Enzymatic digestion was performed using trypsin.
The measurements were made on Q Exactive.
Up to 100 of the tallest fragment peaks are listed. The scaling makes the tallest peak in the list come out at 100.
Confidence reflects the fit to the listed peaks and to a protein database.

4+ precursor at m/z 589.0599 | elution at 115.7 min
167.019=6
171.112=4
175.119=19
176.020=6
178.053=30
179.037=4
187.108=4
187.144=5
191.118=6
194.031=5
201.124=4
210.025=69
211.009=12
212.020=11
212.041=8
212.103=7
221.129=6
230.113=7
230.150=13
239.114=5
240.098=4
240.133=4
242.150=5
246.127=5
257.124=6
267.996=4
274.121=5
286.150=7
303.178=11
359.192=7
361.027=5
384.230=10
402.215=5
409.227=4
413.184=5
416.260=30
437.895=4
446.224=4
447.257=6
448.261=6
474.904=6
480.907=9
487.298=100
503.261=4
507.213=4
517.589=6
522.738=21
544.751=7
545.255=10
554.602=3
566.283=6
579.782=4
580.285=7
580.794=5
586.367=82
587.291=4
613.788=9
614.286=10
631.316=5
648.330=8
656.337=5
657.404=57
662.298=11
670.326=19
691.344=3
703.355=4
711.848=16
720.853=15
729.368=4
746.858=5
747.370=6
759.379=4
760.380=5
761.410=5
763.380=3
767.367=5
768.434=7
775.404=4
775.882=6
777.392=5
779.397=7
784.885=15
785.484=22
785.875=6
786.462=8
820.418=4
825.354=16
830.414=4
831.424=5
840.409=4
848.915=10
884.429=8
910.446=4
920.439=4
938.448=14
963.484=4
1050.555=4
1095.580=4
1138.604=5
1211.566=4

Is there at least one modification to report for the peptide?
Reportable modification: yes; carbamidomethylation on C10.

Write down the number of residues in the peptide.
Length: 20 residues.

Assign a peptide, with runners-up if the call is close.
  TKESSEYLKC(+57.02)LTQQAVALQR (prob. 99%)

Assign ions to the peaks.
{"int(AV)": 171.11, "y1": 175.12, "int(TQ-H2O)": 212.10, "int(TQ)": 230.11, "b2": 230.15, "int(LQ)": 242.15, "int(C(+57.02)L-CO)": 246.13, "int(QQ)": 257.12, "int(C(+57.02)L)": 274.12, "y2-NH3": 286.15, "y2": 303.18, "b3": 359.19, "int(LKC(+57.02))": 402.22, "b7^2": 413.18, "y3": 416.26, "b4": 446.22, "b12^3": 480.91, "y4": 487.30, "int(KC(+57.02)LT)": 503.26, "b14^3": 566.28, "y5": 586.37, "b10^2": 613.79, "b10^2 13C": 614.29, "y6": 657.40, "b6": 662.30, "b11^2": 670.33, "b12-H2O^2": 711.85, "b12^2": 720.85, "y7-NH3": 768.43, "b13-H2O^2": 775.88, "b13^2": 784.89, "b7": 825.35, "b14-NH3^2": 840.41, "b14^2": 848.92, "b15^2": 884.43, "a8": 910.45, "b8-H2O": 920.44, "b8": 938.45}

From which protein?
Clustered mitochondria protein homolog (CLUH, O75153, Homo sapiens), residues 1187 to 1206 (other genes whose proteins hold it: 1).